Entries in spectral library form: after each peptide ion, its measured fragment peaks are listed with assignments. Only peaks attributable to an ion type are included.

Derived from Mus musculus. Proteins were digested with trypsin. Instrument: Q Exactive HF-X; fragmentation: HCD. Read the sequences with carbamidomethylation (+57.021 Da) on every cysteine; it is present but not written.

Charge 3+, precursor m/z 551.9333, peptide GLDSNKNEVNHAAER
110.0718 | 41 "immonium H"; 143.1183 | 100 "a2";
171.1134 | 38 "b2"; 175.1194 | 28 "y1";
355.1605 | 17 "b4-H2O"; 375.1972 | 24 "y3";
446.2367 | 42 "y4"; 583.2923 | 23 "y5";
697.3326 | 20 "y6"; 742.3461 | 53 "y13(2+)";
858.4018 | 16 "b8"
Probability: 0.90